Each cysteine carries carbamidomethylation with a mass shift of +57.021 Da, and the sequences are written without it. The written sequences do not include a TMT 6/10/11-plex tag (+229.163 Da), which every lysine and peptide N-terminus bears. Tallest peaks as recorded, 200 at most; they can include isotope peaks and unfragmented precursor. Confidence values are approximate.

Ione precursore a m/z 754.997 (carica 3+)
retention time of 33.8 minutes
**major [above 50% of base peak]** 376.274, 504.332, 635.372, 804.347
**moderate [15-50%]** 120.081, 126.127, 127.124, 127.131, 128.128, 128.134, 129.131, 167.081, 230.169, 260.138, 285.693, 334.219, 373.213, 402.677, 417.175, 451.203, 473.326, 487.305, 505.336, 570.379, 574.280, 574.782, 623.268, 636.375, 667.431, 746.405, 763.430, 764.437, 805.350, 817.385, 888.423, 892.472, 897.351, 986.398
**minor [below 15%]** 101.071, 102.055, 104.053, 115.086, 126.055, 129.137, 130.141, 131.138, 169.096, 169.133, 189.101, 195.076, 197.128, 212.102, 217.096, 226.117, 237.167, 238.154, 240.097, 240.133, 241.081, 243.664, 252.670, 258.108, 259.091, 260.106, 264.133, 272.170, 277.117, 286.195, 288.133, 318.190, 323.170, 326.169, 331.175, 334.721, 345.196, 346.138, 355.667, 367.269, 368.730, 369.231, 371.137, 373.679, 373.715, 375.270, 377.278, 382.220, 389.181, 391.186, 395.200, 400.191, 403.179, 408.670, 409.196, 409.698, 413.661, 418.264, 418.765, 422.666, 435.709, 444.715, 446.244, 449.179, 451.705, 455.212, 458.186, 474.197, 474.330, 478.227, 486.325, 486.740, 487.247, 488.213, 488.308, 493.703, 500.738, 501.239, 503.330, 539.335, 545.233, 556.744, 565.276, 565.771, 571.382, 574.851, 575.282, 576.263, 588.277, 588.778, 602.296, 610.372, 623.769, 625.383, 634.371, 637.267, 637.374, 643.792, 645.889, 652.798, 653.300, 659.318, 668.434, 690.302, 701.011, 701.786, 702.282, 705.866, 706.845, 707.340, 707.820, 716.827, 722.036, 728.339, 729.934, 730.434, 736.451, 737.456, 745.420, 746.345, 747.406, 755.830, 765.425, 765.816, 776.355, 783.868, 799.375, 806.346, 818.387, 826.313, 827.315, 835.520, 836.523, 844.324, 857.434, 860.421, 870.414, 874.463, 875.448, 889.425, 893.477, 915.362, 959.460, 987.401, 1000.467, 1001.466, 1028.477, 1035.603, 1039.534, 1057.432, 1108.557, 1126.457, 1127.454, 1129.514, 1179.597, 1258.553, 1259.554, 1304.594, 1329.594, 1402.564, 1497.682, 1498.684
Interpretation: DTS(+79.97)SGSAAAS(+79.97)FEQMQK
Chance of being right: 55%
Lower-ranked matches: DTSS(+79.97)GSAAAS(+79.97)FEQMQK [40%]
Neutral mass: 2261.969 Da
Identified fragments (first sequence):
- y1, 376.274
- y2, 504.332
- y3, 635.372
- y4, 763.430
- b8-H3PO4, 888.423
- reporter, 127.131
- reporter, 126.127
- reporter, 127.124
- intact tag, 230.169
- b7-H3PO4, 817.385
- b8, 986.398
- y5, 892.472
- imm(F), 120.081
- y2-NH3, 487.305
- reporter, 128.128
- y4-NH3, 746.405
- reporter, 129.131
- y4 iso1, 764.437
- b7-H2O, 897.351
- y2 iso1, 505.336
- y3 iso1, 636.375
- reporter, 128.134
- b6-H2O, 826.313
- y1 iso1, 377.278
- imm(Q), 101.071
- b6-H3PO4, 746.345
- b4-H3PO4, 602.296
- b8-H3PO4 iso1, 889.425
- b7, 915.362
- b10-H3PO4, 1126.457
- b8 iso1, 987.401
- b6, 844.324
- b9-H3PO4, 959.460
- imm(M), 104.053
- y8-H3PO4, 1179.597
- b7-H3PO4 iso1, 818.387
- b2, 446.244
- y5 iso1, 893.477
- reporter, 129.137
- y5-H2O, 874.463
- y5-NH3, 875.448
- b1, 345.196
- b9, 1057.432
- reporter, 130.141
- y3 iso2, 637.374
- b5-H3PO4, 659.318
- reporter, 131.138
- y4-NH3 iso1, 747.406
- imm(E), 102.055
- y4-H2O, 745.420
- y2-NH3 iso1, 488.308
- y2-H2O, 486.325
- y3++, 318.190
- y7-H3PO4, 1108.557
- y6, 1039.534
- b10-H3PO4 iso1, 1127.454
- y2++, 252.670
- b12-H3PO4, 1402.564
- b6-H2O iso1, 827.315
- y4++, 382.220

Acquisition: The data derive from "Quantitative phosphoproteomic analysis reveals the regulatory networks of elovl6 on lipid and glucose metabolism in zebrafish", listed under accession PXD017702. The specimen is from Danio rerio. Conditions of this sample: material: liver; extract: IMAC phosphopeptide enrichment; tmt mix: wild type and elovl6 knockout livers. Digestion enzyme: trypsin. The measurements used Q Exactive Plus as the mass spectrometer and HCD for fragmentation.